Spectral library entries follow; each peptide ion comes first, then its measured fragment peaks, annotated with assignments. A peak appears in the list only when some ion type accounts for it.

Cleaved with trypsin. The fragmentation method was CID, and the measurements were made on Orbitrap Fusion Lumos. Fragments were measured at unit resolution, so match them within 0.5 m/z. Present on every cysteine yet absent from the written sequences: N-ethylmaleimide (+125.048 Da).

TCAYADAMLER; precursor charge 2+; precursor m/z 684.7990
302.1	12	a2
330.1	29	b2
401.1	37	b3
417.1	23	y3
536.1	19	a4
548.2	19	y4
564.0	28	b4
617.0	13	b5-H2O
619.1	27	y5
634.1	10	y10++
635.0	24	b5
675.6	81	precursor-H2O++
734.1	47	y6
750.0	10	b6
805.1	73	y7
821.3	9	b7
934.2	22	b8-H2O
952.2	14	b8
968.3	65	y8
1039.3	100	y9
1065.3	10	b9
Reliability: very strong

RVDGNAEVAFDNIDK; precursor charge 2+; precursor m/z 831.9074
371.0	21	b3
489.1	29	y4
742.2	38	b7
822.4	32	y7
841.2	46	b8
912.3	49	b9
1059.4	25	b10
1174.6	100	b11
1288.3	22	b12
1292.6	55	y12
1401.4	35	b13
1516.5	54	b14
Reliability: very strong

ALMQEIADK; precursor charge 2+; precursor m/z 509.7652
157.1	6	a2
185.1	12	b2
262.1	7	y2
333.1	16	y3
417.6	59	y7++
444.0	4	b4
446.1	9	y4
473.9	8	y8++
500.7	100	precursor-H2O++
573.0	7	b5
575.2	10	y5
686.1	15	b6
703.2	36	y6
757.1	10	b7
834.2	75	y7
854.3	4	b8-H2O
872.3	9	b8
Reliability: very strong

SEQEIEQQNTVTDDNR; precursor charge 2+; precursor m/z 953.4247
474.1	15	b4
519.1	20	y4
587.1	21	b5
620.2	100	y5
708.0	23	y12-H2O++
716.1	14	b6
719.1	31	y6
820.2	30	y7
844.3	14	b7
934.3	35	y8
1062.4	32	y9
1187.5	19	b10
1190.5	39	y10
1268.5	27	b11-H2O
1286.6	54	b11
1319.6	57	y11
Reliability: very strong

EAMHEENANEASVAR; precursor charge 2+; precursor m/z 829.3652
503.3	19	y5
580.0	15	b5-H2O
598.1	18	b5
663.7	86	y12++
699.2	15	a6
727.1	23	b6
746.1	31	y7
765.1	63	y14++
820.3	100	precursor-H2O++
931.2	45	y9
1060.5	48	y10
1189.6	71	y11
1226.5	15	b11
Reliability: very strong

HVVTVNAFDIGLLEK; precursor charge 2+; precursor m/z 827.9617
318.1	28	b3-H2O
559.1	21	y5
818.7	46	precursor-H2O++
934.4	26	y8
983.3	54	b9
1119.4	79	y10
1153.4	20	b11
1319.6	57	y12
1418.7	100	y13
1419.7	26	y13 iso1
Reliability: very strong